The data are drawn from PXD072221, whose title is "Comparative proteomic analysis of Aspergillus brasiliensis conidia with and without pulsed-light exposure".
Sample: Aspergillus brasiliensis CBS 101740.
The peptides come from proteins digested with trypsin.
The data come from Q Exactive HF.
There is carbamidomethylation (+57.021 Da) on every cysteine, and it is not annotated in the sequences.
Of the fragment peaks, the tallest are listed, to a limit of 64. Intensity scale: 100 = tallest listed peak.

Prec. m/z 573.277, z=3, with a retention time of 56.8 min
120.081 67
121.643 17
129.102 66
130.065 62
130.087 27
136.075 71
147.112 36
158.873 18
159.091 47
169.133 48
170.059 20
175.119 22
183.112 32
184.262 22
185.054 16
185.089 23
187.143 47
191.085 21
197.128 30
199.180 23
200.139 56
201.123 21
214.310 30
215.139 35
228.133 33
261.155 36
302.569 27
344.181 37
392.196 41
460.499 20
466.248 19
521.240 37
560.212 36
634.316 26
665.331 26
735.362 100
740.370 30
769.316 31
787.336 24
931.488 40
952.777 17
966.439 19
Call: QVWGNSDPVTLEMNK
Confidence: very high, 99%
Other contenders: nothing close
Chemical formula: C74H116N20O25S; Matched intensity: 46%; Backbone bonds with an ion: 8 of 14; Protein: Nephrocystin 3-like N-terminal domain-containing protein (ASPBRDRAFT_162737, A0A1L9U5M6); Protein positions: 1844-1858; Protein's organism: Aspergillus brasiliensis; Observed mass: 1716.809 Da; Residues the ladder does not order: Q1-V2, W3-D7, P8-V9
Peak labels: 129.10 (y1-H2O); 130.09 (y1-NH3); 147.11 (y1); 159.09 (imm. W); 200.14 (a2); 228.13 (b2); 261.16 (y2); 344.18 (internal TLE); 392.20 (y3); 466.25 (y8++); 521.24 (y4); 634.32 (y5); 735.36 (y6); 769.32 (b7-H2O); 787.34 (b7); 931.49 (y8); 966.44 (b9-NH3)